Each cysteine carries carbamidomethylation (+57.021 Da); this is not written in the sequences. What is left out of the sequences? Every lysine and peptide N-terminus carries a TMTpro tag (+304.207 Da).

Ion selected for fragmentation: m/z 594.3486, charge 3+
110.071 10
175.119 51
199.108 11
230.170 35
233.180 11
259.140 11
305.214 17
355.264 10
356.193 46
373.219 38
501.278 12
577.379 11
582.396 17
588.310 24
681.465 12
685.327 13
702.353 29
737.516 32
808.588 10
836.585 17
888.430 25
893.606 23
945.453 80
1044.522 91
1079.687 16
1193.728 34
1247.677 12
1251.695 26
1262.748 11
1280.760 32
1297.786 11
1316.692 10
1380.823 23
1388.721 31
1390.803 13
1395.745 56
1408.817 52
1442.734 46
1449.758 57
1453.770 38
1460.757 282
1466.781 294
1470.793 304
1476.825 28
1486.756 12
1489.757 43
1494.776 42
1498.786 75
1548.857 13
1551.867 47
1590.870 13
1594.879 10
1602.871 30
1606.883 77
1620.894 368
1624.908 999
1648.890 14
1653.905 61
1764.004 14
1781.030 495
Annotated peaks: 175.119 (y1) | 259.140 (y2-NH3) | 305.214 (whole tag) | 356.193 (y3-NH3) | 373.219 (y3) | 501.278 (y4) | 588.310 (y5) | 685.327 (y6-NH3) | 702.353 (y6) | 737.516 (b1) | 808.588 (a2) | 836.585 (b2) | 888.430 (y7) | 893.606 (b3) | 945.453 (y8) | 1044.522 (y9) | 1079.687 (b4) | 1193.728 (b5) | 1262.748 (b6-H2O) | 1280.760 (b6) | 1380.823 (a7) | 1390.803 (b7-H2O) | 1408.817 (b7) | 1781.030 (prec)
Best candidate: KVGWNSQPTR
Match confidence: confident
Runners-up: none
Mods: only the fixed ones; Molecular formula: C67[13C]14H131N19[15N]4O21; Precursor mass error: -0.1 ppm; Explained intensity: 28%; Precursor neutral mass: 1780.024 Da

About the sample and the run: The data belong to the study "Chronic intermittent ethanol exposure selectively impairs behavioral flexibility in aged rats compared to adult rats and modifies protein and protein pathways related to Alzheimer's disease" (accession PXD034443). Organism(s): Rattus norvegicus. Proteins were subjected to digestion with trypsin. For these measurements the instrument was Q Exactive HF.